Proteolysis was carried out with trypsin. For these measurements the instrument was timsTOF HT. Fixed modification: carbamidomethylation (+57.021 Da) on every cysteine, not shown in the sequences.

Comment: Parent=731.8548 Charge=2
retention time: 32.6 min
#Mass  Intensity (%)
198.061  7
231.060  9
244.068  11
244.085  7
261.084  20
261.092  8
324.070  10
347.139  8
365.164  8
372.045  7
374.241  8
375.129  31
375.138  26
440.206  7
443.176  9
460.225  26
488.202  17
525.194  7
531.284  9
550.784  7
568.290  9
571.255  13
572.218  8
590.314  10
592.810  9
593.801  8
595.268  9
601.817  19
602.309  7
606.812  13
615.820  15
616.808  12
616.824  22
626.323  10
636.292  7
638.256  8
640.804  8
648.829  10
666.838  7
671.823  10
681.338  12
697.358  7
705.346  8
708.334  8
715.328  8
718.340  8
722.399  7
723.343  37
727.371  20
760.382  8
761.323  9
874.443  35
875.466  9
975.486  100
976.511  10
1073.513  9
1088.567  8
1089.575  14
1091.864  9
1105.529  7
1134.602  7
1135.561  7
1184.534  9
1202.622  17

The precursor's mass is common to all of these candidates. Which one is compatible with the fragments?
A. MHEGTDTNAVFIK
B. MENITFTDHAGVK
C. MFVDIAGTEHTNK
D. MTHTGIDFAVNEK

B
Series b and y, matched ions: 0 for A, 10 for B, 1 for C and 2 for D.

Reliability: 99%
Labelled peaks: 374.241 [y4] | 626.323 [y6] | 727.371 [y7] | 874.443 [y8] | 975.486 [y9] | 1088.567 [y10] | 1202.622 [y11] | 601.817 [y11^2] | 261.092 [b2] | 375.138 [b3] | 592.810 [y11-H2O^2] | 571.255 [b5-H2O] | 347.139 [a3] | 723.343 [prec-NH3^2]